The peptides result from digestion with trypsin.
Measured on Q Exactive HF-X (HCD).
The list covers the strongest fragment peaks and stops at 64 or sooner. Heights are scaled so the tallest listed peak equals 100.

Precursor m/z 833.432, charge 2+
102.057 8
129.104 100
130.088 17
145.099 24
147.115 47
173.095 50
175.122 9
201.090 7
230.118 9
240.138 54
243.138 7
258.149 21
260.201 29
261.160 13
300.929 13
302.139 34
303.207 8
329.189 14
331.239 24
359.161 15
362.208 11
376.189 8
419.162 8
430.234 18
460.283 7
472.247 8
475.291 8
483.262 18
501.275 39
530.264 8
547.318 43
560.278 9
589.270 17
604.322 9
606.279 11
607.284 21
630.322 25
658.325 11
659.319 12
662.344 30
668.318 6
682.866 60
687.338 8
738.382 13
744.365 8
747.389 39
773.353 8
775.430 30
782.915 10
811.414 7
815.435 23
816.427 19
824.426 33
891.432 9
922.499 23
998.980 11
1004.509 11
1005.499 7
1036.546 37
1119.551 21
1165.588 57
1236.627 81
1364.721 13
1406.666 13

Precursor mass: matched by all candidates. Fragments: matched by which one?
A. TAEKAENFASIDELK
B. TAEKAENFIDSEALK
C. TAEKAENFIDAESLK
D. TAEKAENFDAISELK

Answer: B (TAEKAENFIDSEALK). Count of matched b and y ions: 18 for A, 26 for B, 23 for C and 18 for D.

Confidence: secure, 99%
Fragment annotation: 102.057 Imm-E, 129.104 y1-H2O, 130.088 y1-NH3, 145.099 a2, 147.115 y1, 173.095 b2, 201.090 int(AE), 240.138 int(EK-H2O), 258.149 int(EK), 260.201 y2, 302.139 b3, 329.189 int(AEK), 331.239 y3, 376.189 int(FID), 430.234 b4, 460.283 y4, 483.262 b5-H2O, 501.275 b5, 547.318 y5, 560.278 b10²⁺, 630.322 b6, 659.319 b12-H2O²⁺, 662.344 y6, 668.318 b12²⁺, 682.866 y12²⁺, 738.382 y13-H2O²⁺, 744.365 b7, 747.389 y13²⁺, 775.430 y7, 782.915 y14²⁺, 824.426 prec-H2O²⁺, 891.432 b8, 922.499 y8, 1004.509 b9, 1036.546 y9, 1119.551 b10, 1165.588 y10, 1236.627 y11, 1364.721 y12, 1406.666 b13